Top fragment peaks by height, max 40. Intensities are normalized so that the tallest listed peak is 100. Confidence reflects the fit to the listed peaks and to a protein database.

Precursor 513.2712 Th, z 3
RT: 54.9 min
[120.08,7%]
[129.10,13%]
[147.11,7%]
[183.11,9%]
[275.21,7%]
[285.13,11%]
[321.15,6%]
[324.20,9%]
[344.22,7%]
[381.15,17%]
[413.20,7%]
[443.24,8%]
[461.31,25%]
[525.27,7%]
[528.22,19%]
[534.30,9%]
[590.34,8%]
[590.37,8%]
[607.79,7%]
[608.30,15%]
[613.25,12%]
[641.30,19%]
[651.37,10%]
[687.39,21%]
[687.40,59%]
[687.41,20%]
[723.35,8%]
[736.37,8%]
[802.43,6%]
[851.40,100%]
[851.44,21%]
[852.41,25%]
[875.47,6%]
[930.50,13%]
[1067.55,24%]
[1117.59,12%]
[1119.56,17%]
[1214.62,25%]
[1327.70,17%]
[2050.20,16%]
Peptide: [-17.0265]-QVLFHQDPESVKK [0.99]
Molecular formula: C70H108N18O21
Calculated monoisotopic mass: 1536.7936 Da
Mass error: -1.2 ppm
Share of listed intensity explained: 61%
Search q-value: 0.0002
Taxon: Fasciola hepatica
Precursor neutral mass: 1536.792 Da
Order not shown by the fragments: Q1-V2, S10-V11
Peak identities: 120.08: F immonium, 129.10: y1-H2O, 147.11: y1, 183.11: a2, 275.21: y2, 285.13: int. FH, 381.15: int. HQD, 443.24: y11³⁺, 461.31: y4, 525.27: y9-H2O²⁺, 528.22: int. FHQD, 590.34: y5, 687.40: y6, 736.37: b6, 802.43: y7, 851.40: b7, 930.50: y8, 1067.55: y9, 1214.62: y10, 1327.70: y11

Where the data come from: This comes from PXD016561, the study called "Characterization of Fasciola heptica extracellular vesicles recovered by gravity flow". Species sampled: Fasciola hepatica. Conditions of this sample: material: extracellular vesicles from excretory-secretory products; time: adult stage, 5 h culture; extract: gravity flow dialysis isolation. Proteins were digested with trypsin.